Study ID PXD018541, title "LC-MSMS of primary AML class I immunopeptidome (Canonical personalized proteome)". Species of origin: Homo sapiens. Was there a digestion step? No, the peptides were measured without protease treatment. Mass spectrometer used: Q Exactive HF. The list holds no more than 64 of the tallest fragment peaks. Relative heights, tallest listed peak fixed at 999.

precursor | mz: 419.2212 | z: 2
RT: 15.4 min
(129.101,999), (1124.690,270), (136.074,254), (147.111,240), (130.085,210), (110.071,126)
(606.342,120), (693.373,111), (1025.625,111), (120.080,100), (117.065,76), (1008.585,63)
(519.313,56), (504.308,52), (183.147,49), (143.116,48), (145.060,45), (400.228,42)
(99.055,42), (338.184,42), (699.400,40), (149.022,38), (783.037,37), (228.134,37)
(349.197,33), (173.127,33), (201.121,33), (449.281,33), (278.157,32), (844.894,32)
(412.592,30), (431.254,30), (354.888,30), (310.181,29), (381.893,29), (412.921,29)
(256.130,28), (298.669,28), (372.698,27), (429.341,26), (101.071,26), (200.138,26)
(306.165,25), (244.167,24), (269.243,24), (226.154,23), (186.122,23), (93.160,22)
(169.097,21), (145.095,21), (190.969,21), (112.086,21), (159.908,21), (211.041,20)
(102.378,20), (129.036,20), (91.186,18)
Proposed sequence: GSSSVAAMK - firm
Modified residues: none
Elemental formula: C33H60N10O13S
Theoretical neutral mass: 836.4062 Da
Precursor mass error: +25.8 ppm
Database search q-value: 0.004
Protein: Guanine nucleotide-binding protein G(I)/G(S)/G(O) subunit gamma-5 (GNG5, P63218)
Taxon: Homo sapiens
Residues the ladder does not order: G1-S2, V5-A6
Ions assigned: y1-H2O at 129.101; y1 at 147.111; y1-NH3 at 130.085; y6 at 606.342; y7 at 693.373; a2 at 117.065; y5 at 519.313; b2 at 145.060; y7-H2O(2+) at 338.184; y3 at 349.197; y2 at 278.157